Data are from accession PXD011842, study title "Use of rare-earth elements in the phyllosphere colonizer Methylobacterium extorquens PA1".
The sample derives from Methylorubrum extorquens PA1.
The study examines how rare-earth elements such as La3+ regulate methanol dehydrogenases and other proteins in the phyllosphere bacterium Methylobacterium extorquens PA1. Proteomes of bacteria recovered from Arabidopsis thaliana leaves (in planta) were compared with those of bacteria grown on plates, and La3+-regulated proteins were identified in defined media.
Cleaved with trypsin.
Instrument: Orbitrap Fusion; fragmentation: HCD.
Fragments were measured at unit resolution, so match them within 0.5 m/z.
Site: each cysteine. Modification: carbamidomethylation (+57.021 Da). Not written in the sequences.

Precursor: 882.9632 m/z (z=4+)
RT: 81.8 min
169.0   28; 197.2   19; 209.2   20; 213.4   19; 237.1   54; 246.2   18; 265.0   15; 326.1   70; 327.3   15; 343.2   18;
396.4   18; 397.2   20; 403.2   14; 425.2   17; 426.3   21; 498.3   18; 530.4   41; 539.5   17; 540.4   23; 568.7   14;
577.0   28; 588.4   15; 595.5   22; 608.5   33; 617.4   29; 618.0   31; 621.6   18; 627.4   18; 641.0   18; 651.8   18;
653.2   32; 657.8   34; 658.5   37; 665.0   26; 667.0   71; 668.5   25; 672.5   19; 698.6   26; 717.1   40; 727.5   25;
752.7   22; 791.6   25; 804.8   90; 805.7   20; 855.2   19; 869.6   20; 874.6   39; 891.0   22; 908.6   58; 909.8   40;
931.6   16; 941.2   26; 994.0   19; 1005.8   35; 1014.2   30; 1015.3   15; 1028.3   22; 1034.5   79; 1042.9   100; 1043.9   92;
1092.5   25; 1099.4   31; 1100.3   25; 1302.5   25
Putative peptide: HVPYAGPSVPVEVLGFNGTPDAGDRVIVVPNEAR [high, 90%]
PTMs: none; Elemental formula: C158H246N44O48; Share of listed intensity explained: 37%; Bonds covered: 12 of 33; Source protein: Translation initiation factor IF-2 (infB, A0A2N9AQR3); Taxon: Methylorubrum extorquens
What each peak is: 246.2 = y2, 577.0 = y10^2+, 698.6 = y13^2+, 804.8 = y15^2+, 855.2 = y16^2+, 1014.2 = y19^2+, 1042.9 = y20^2+, 1099.4 = y21^2+, 237.1 = b2, 908.6 = b9, 1005.8 = b10, 617.4 = b12^2+, 667.0 = b13^2+, 668.5 = y6-17, 1302.5 = y25-18^2+, 209.2 = a2, 540.4 = a5, 909.8 = b9 iso1